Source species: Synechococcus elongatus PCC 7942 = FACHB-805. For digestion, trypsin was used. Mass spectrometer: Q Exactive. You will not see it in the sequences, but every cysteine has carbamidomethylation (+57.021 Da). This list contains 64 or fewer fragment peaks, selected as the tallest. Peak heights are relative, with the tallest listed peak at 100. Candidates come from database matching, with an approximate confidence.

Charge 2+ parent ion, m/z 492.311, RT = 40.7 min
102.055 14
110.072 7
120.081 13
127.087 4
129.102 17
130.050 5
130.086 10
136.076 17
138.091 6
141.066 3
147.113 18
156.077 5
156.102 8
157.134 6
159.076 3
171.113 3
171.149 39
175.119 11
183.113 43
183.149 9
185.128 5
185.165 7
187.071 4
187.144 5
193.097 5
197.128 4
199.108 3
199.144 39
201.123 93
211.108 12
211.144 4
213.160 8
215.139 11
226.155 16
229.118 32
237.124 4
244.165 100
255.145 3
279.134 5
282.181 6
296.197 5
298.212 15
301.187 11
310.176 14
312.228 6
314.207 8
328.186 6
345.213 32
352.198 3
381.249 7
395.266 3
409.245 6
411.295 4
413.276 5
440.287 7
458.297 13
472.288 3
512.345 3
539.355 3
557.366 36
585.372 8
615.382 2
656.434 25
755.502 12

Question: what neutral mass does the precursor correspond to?
A neutral mass of 982.607 Da follows from (m/z − 1.00728) × 2.

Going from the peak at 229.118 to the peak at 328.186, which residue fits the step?
For a gap of 99.068, the match is valine (V), with residue mass 99.068.

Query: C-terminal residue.
Lysine (K)

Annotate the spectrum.
147.11: y(1); 244.17: y(2); 345.21: y(3); 458.30: y(4); 557.37: y(5); 656.43: y(6); 755.50: y(7); 229.12: b(2); 328.19: b(3); 129.10: y(1)-H2O; 130.09: y(1)-NH3; 226.16: y(2)-H2O; 440.29: y(4)-H2O; 539.36: y(5)-H2O; 211.11: b(2)-H2O; 310.18: b(3)-H2O; 409.25: b(4)-H2O; 102.06: a(1); 201.12: a(2); 171.11: TP-CO internal; 171.15: VV-CO internal; 185.17: VI-CO internal; 187.14: IT-CO internal; 197.13: IT-H2O internal; 199.11: TP internal; 199.14: VV internal; 213.16: VI internal; 215.14: IT internal; 296.20: VIT-H2O internal; 298.21: VVV internal; 312.23: VVI internal; 314.21: VIT internal; 411.30: VVVI internal; 413.28: VVIT internal

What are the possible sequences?
1. EVVVVITPK - 99%

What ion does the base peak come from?
At m/z 244.165: y(2), corresponding to the last 2 residues (PK), charge 1+.